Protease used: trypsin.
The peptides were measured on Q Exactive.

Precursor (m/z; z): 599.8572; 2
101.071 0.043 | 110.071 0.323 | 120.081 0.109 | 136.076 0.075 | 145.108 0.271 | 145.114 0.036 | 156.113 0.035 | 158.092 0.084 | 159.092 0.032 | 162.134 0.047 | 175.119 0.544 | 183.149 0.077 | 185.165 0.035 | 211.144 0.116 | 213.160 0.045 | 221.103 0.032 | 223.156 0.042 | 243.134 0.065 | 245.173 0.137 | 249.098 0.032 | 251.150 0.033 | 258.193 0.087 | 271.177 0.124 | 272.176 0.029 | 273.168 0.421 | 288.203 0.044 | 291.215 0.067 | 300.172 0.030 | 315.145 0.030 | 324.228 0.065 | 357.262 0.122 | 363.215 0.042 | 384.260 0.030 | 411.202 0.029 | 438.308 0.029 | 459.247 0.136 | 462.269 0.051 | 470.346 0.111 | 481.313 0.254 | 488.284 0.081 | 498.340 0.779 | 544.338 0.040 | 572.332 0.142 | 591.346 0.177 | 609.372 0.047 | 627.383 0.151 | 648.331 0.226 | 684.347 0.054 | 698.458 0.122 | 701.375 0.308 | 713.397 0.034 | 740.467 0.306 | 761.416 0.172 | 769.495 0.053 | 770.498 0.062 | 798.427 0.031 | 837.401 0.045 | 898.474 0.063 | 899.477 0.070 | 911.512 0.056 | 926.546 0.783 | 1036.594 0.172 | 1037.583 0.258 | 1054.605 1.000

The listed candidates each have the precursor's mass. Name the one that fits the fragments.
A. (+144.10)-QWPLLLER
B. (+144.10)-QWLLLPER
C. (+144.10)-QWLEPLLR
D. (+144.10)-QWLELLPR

(+144.10)-QWLEPLLR, listed as C.

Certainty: 99%
Assigned peaks: 926.546 [y7]; 498.340 [y4]; 175.119 [y1]; 273.168 [b1]; 701.375 [b4]; 740.467 [y6]; 145.108 [intact tag]; 481.313 [y4-NH3]; 591.346 [prec-NH3^2]; 627.383 [y5]; 572.332 [b3]; 245.173 [a1]; 459.247 [b2]; 271.177 [y2-NH3]; 211.144 [PL internal]; 158.092 [y1-NH3]; 183.149 [PL-CO internal]; 324.228 [PLL internal]; 243.134 [LE internal]; 911.512 [b6]; 684.347 [b4-NH3]; 609.372 [y5-H2O]; 288.203 [y2]; 101.071 [imm(Q)]; 544.338 [a3]; 159.092 [imm(W)]; 798.427 [b5]; 384.260 [y3-NH3]; 300.172 [WL internal]; 272.176 [WL-CO internal]